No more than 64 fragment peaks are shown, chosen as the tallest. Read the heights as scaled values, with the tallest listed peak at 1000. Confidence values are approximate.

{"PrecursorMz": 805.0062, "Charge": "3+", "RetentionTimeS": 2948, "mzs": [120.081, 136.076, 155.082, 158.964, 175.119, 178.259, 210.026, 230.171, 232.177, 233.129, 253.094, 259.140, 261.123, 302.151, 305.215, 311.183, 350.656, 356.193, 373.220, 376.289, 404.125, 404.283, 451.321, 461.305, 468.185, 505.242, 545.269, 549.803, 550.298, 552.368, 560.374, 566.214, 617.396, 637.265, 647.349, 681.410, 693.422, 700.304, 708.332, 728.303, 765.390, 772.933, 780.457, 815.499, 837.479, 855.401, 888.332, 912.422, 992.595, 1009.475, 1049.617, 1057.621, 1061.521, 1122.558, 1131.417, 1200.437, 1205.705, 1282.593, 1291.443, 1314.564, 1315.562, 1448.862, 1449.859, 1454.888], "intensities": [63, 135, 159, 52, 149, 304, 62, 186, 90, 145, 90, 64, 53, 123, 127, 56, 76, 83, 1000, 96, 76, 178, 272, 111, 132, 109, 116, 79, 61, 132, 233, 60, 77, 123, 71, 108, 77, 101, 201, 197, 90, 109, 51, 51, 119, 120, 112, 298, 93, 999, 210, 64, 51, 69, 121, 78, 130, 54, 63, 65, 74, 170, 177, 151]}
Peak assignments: {"175.119": "y1", "373.220": "y3", "545.269": "y5", "708.332": "y6", "855.401": "y7", "912.422": "y8", "1009.475": "y9", "505.242": "y9(2+)", "1122.558": "y10", "1282.593": "y11", "253.094": "b2", "468.185": "b5", "728.303": "b7", "888.332": "b8", "1131.417": "b10", "566.214": "b10(2+)", "1291.443": "b11", "259.140": "y2-NH3", "356.193": "y3-NH3", "700.304": "a7", "155.082": "internal GP", "233.129": "internal PY-CO", "261.123": "internal PY", "302.151": "internal PGF", "404.125": "internal C(+57.02)NE", "637.265": "internal PGFYGD", "120.081": "imm(F)", "136.076": "imm(Y)"}
Interpretation: DHTGGPYC(+57.02)NEC(+57.02)LPGFYGDPTR, high
Mods: carbamidomethylation on C8 and carbamidomethylation on C11 | Elemental formula: C103H145N29O35S2 | Calculated monoisotopic mass: 2411.9899 Da | Error: +2.8 ppm | Matched intensity: 55% | Neutral mass: 2411.997 Da | Order not fixed by the main ion series: D1-H2, T3-G5, P6-Y7, N9-E10, G17-D18, P19-T20

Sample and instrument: The sample analysed here came from Mus musculus. Recorded for this sample: material: heart. Cleavage enzyme: trypsin. Fragmentation by HCD; spectra measured on Orbitrap Fusion Lumos.